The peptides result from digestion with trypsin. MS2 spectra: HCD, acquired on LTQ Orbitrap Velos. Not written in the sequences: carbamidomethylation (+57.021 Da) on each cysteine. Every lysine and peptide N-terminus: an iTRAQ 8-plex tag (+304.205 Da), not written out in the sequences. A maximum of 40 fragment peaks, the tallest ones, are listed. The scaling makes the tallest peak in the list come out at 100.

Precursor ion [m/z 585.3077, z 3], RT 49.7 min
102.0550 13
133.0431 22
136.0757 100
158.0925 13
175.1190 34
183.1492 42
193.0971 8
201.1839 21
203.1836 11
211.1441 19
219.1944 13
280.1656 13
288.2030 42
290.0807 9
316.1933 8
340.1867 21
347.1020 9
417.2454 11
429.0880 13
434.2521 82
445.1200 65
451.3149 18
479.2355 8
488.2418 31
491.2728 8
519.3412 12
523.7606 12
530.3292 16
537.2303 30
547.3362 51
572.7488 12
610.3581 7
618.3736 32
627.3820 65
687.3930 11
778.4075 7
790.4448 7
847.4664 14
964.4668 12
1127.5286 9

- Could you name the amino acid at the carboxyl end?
  The residue is arginine (R).

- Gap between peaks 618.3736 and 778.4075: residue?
  Difference 160.0339, in line with cysteine (C) with carbamidomethylation (residue mass 160.0306).

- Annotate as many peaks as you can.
  102.0550 = imm(E); 133.0431 = imm(C(cam)); 136.0757 = imm(Y); 158.0925 = y1-NH3; 175.1190 = y1; 183.1492 = internal-PI-CO; 211.1441 = internal-PI; 288.2030 = y2; 290.0807 = internal-CE; 340.1867 = internal-PIE; 347.1020 = internal-CEG; 417.2454 = y3; 434.2521 = b1; 519.3412 = a2; 530.3292 = y4; 547.3362 = b2; 610.3581 = y5-NH3; 618.3736 = b3; 627.3820 = y5; 778.4075 = b4; 790.4448 = y6; 847.4664 = y7; 964.4668 = b6; 1127.5286 = b7

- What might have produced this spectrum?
    ELACEGYPIELR - 99%

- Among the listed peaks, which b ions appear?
  b1, b2, b3, b4, b6 and b7.

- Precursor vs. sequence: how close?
  From the calculated m/z, 585.3081, an error of -0.6 ppm follows.

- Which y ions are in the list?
  y1, y2, y3, y4, y5, y6 and y7.

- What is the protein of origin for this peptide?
  Adhesion G protein-coupled receptor L1 (Adgrl1, O88917, Rattus norvegicus), residues 38 to 49.